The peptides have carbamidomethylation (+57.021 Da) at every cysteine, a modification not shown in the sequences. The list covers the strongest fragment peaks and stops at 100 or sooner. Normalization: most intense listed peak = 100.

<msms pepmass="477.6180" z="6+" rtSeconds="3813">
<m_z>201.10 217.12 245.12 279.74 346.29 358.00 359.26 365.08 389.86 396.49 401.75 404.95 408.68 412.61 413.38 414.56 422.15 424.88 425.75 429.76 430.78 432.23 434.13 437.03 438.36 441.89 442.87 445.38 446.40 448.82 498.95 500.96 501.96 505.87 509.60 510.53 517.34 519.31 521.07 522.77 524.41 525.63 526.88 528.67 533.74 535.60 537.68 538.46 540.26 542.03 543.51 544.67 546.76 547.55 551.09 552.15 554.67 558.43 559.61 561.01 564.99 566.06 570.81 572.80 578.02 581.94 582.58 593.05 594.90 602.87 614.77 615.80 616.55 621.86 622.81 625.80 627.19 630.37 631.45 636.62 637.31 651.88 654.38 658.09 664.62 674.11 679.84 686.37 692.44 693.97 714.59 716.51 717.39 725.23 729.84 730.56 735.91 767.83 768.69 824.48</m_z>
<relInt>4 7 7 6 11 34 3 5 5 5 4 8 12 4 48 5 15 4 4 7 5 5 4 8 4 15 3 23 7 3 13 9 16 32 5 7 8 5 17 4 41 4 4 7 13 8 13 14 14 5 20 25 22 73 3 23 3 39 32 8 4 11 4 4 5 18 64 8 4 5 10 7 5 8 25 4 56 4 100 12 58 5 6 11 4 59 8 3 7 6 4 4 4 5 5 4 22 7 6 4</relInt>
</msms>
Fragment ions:
| m/z | ion |
|---|---|
| 631.45 | b16^3+ |
| 674.11 | b17^3+ |
| 627.19 | y17^3+ |
| 558.43 | y5 |
| 358.00 | y7^2+ or b3 |
| 544.67 | b14^3+ |
| 445.38 | y4 |
| 346.29 | y3 |
| 446.40 | y4 13C |
| 245.12 | b2 |
| 714.59 | y7 |
Call: MLIPKENRKAIHQALFQQGVLVAKK
Estimated confidence: near certain, 99%
Close rivals: none in contention
Formula: C130H222N38O32S; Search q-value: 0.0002; Protein: Small ribosomal subunit protein eS10B (rps1002, O13614); Location: 1-25; Order not fixed by the main ion series: M1-L2, I3-R8, K9-A14, L15-F16, G19-V20, A23-K25

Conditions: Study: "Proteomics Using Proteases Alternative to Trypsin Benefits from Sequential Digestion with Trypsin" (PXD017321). Organism: Schizosaccharomyces pombe OY26. Sample details: strain: oy26; material: whole cell lysate; extract: in-gel digest with AspN. Digestion enzyme: Asp-N. Mass spectrometer LTQ Orbitrap Elite, fragmentation CID. Fragment tolerance: 0.5 m/z.